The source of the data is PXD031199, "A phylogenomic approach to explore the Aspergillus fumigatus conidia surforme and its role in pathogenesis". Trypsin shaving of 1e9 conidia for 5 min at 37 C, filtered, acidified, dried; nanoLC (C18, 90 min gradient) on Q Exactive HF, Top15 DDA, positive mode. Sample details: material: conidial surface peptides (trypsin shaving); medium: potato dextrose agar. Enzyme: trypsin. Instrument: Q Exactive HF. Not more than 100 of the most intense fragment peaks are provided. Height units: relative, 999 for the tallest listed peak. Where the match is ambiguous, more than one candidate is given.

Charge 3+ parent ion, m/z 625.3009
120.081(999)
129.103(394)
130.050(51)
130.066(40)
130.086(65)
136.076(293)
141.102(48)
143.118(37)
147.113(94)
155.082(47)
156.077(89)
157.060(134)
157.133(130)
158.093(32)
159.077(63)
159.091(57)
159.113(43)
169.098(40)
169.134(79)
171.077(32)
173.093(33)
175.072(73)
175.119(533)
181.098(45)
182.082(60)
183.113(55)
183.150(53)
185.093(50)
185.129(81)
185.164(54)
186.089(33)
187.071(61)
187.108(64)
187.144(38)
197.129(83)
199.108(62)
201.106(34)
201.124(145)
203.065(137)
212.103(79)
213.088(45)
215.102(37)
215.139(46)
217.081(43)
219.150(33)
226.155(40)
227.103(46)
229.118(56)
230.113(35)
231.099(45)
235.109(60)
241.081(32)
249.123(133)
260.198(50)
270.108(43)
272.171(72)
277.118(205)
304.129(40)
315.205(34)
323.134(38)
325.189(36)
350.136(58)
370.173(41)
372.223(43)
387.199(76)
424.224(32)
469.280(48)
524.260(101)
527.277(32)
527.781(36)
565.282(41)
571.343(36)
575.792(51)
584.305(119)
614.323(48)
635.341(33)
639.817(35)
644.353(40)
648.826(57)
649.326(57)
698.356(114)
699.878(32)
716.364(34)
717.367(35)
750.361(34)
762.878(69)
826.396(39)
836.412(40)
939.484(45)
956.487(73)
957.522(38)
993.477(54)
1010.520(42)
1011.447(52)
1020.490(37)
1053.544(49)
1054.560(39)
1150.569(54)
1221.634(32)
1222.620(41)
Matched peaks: 175.12 = y1 +R, 387.20 = y3 +PD, 524.26 = y4 +H, 956.49 = y7 +LYR, 584.31 = y9^2 +PN, 648.83 = y10^2 +E, 698.36 = y11^2 +V, 762.88 = y12^2 +E, 836.41 = y13^2 +F, 203.07 = b2 +SD, 350.14 = b3 +F, 158.09 = y1-NH3, 370.17 = y3-NH3, 826.40 = y6-NH3, 939.48 = y7-NH3, 1150.57 = y9-NH3, 575.79 = y9-NH3^2, 639.82 = y10-H2O^2, 175.07 = a2, 325.19 = int. PNL, 644.35 = int. PNLYR, 120.08 = imm. F, 136.08 = imm. Y, 649.33 = y10^2 iso1
Proposed peptides:
#1 SDFEVEPNLYRHPDR 0.99
PTMs: none
Bond coverage: 9 of 14
Measured neutral mass: 1872.881 Da
Order taken from the database: S1-D2, P7-N8, L9-R11, P13-D14